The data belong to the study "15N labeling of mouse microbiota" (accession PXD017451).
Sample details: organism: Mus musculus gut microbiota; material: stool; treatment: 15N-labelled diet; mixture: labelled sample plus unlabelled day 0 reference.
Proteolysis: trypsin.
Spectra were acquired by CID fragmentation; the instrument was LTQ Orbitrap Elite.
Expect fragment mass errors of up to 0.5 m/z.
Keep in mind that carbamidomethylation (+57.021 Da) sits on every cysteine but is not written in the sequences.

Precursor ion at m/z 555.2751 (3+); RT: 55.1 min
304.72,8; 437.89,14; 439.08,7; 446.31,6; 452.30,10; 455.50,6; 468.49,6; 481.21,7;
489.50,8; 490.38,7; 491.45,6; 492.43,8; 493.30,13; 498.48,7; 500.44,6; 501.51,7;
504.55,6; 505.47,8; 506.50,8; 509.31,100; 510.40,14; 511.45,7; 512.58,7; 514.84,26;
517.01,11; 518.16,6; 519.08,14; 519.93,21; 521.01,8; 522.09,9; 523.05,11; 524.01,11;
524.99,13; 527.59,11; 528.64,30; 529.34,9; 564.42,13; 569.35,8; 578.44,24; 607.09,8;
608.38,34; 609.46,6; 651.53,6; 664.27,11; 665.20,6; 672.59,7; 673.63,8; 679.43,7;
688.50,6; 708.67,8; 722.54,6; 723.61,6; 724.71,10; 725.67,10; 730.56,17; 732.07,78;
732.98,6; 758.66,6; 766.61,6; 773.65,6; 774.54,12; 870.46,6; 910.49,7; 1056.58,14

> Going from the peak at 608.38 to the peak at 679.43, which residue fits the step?
The difference is 71.05, which corresponds to alanine (A), residue mass 71.04.

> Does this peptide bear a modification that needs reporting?
None to report.

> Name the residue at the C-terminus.
The residue is arginine (R).

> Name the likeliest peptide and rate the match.
#1 FTHELLEDAVGNYR (confident)

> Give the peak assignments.
304.72 is y5++, 452.30 is y3, 493.30 is b8++, 506.50 is y13+++, 509.31 is y4, 510.40 is y4 isotope, 519.08 is y9++, 519.93 is b9-H2O++, 528.64 is b9++, 569.35 is b10-H2O++, 578.44 is b10++, 607.09 is b11++, 608.38 is y5, 609.46 is y5 isotope, 664.27 is b12++, 679.43 is y6, 708.67 is y12++, 870.46 is b7, 1056.58 is b9

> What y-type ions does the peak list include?
y3, y4, y5, y6, y9, y12 and y13.